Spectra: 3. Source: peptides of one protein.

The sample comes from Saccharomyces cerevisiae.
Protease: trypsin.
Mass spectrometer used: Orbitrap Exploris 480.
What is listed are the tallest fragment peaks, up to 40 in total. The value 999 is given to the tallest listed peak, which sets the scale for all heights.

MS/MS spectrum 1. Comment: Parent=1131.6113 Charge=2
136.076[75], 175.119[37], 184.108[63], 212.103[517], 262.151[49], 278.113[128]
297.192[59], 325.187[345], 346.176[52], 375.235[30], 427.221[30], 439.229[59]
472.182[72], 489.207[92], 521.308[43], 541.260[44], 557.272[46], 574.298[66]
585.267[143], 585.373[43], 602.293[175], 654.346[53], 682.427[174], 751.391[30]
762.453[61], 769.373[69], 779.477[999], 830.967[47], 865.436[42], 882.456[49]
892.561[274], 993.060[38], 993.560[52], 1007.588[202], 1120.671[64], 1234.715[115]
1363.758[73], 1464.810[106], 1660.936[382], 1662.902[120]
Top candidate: YNPNLPVTENIDLPPPLLSR - confident, 99%
Peak labels: 136.076 [imm Y], 175.119 [y1], 184.108 [NP-CO internal], 212.103 [NP internal], 262.151 [y2], 278.113 [b2], 325.187 [PNL internal], 375.235 [y3], 427.221 [PVTE internal], 439.229 [NPNL internal], 472.182 [b4-NH3], 489.207 [b4], 521.308 [PNLPV internal], 541.260 [PVTEN internal], 574.298 [a5], 585.267 [b5-NH3], 585.373 [y5], 602.293 [b5], 654.346 [PVTENI internal], 682.427 [y6], 762.453 [y7-NH3], 779.477 [y7], 830.967 [y15^2], 892.561 [y8], 993.060 [y18^2], 993.560 [y18^2 M+1], 1007.588 [y9], 1120.671 [y10], 1234.715 [y11], 1363.758 [y12], 1464.810 [y13], 1660.936 [y15]

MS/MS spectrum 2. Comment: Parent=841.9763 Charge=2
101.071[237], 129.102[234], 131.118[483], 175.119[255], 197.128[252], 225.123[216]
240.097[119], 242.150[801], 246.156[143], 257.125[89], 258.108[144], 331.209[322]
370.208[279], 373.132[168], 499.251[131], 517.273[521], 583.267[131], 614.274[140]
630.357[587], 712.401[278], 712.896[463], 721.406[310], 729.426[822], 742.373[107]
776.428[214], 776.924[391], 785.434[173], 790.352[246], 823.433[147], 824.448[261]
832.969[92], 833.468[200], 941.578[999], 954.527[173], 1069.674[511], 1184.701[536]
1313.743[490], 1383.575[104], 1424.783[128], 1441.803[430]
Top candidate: LQQEDKVIVLGEGVR - confident, 99%
Peak labels: 101.071 [imm Q], 175.119 [y1], 225.123 [b2-NH3], 240.097 [QE-H2O internal], 242.150 [b2], 257.125 [QQ internal], 258.108 [QE internal], 331.209 [y3], 370.208 [b3], 499.251 [b4], 517.273 [y5], 614.274 [b5], 630.357 [y6], 712.401 [y7-NH3], 712.896 [y13-NH3^2], 721.406 [y13^2], 729.426 [y7], 742.373 [b6], 776.428 [y14-H2O^2], 776.924 [y14-NH3^2], 785.434 [y14^2], 823.433 [b7-H2O], 832.969 [precursor-H2O^2], 833.468 [precursor-NH3^2], 941.578 [y9], 954.527 [b8], 1069.674 [y10], 1184.701 [y11], 1313.743 [y12], 1424.783 [y13-NH3], 1441.803 [y13]

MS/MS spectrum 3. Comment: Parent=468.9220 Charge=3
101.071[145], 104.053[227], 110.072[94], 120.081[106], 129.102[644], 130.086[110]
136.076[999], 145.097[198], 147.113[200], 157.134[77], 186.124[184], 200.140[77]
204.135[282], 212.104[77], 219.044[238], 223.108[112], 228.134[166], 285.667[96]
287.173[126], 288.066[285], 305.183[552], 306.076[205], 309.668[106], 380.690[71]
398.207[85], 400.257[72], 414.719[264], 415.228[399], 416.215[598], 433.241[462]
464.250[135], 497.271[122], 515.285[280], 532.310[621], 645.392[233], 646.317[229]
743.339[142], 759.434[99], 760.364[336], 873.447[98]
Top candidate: TGKIDMNLVQTGK - confident, 99%
Peak labels: 101.071 [imm Q], 104.053 [imm M], 129.102 [y1-H2O], 130.086 [y1-NH3], 147.113 [y1], 186.124 [y2-H2O], 200.140 [NL-CO internal], 204.135 [y2], 228.134 [NL internal], 287.173 [b3], 305.183 [y3], 380.690 [b7^2], 400.257 [b4], 415.228 [y4-H2O], 416.215 [y4-NH3], 433.241 [y4], 497.271 [b5-H2O], 515.285 [b5], 532.310 [y5], 645.392 [y6], 646.317 [b6], 743.339 [b7-NH3], 759.434 [y7], 760.364 [b7], 873.447 [b8]

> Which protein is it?
DNA replication licensing factor MCM4 (MCM4, P30665).

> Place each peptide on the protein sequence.
YNPNLPVTENIDLPPPLLSR (682-701), TGKIDMNLVQTGK (842-854), LQQEDKVIVLGEGVR (910-924).

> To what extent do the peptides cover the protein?
The peptides cover 48 of the 933 residues, i.e. 5%.